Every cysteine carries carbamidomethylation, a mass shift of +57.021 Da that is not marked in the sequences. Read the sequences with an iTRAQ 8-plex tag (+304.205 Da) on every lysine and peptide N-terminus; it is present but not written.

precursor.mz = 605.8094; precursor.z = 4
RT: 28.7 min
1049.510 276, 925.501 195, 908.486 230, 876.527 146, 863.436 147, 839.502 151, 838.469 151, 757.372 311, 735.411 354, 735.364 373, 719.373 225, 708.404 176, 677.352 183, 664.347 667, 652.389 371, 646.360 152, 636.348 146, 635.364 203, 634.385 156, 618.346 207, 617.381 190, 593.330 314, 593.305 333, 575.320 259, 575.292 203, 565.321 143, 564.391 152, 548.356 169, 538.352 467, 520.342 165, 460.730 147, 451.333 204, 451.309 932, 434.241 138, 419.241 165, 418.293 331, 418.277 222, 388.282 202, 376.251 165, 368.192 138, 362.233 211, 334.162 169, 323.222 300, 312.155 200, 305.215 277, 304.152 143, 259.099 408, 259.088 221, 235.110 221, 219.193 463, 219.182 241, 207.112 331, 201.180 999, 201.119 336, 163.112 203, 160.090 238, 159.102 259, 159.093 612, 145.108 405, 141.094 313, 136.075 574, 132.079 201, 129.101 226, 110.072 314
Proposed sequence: GSGSAAQGEVSFLSWNSK - 99%
Modifications: only the fixed ones
Molecular formula: C92[13C]14H166N28[15N]2O34
Calculated mass: 2419.2593 Da
Precursor error: -21.0 ppm
Share of listed intensity explained: 31%
Backbone bonds with an ion: 10 of 17
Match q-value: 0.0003
Precursor neutral mass: 2419.208 Da
Peak assignments:
1049.510 276 [b9], 925.501 195 [y5], 908.486 230 [y5-NH3], 876.527 146 [?], 863.436 147 [b7], 839.502 151 [?], 838.469 151 [y4], 757.372 311 [?], 735.411 354 [?], 735.364 373 [?], 719.373 225 [?], 708.404 176 [?], 677.352 183 [?], 664.347 667 [b5], 652.389 371 [y3], 646.360 152 [?], 636.348 146 [?], 635.364 203 [y3-NH3], 634.385 156 [y3-H2O], 618.346 207 [?], 617.381 190 [?], 593.330 314 [b4], 593.305 333 [?], 575.320 259 [b4-H2O], 575.292 203 [?], 565.321 143 [a4], 564.391 152 [?], 548.356 169 [?], 538.352 467 [y2], 520.342 165 [y2-H2O], 460.730 147 [?], 451.333 204 [?], 451.309 932 [y1], 434.241 138 [?], 419.241 165 [?], 418.293 331 [?], 418.277 222 [?], 388.282 202 [?], 376.251 165 [?], 368.192 138 [?], 362.233 211 [b1], 334.162 169 [?], 323.222 300 [?], 312.155 200 [?], 305.215 277 [?], 304.152 143 [?], 259.099 408 [?], 259.088 221 [?], 235.110 221 [?], 219.193 463 [?], 219.182 241 [?], 207.112 331 [?], 201.180 999 [?], 201.119 336 [?], 163.112 203 [?], 160.090 238 [?], 159.102 259 [?], 159.093 612 [imm. W], 145.108 405 [?], 141.094 313 [?], 136.075 574 [?], 132.079 201 [?], 129.101 226 [?], 110.072 314 [?]

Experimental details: The biological material was derived from Arachis hypogaea. Sample details: run type: fraction series; material: shell; extract: high-pH reversed-phase peptide fraction; itraq channels: mixed treatment conditions. The proteins underwent trypsin digestion. Data acquired on TripleTOF 5600.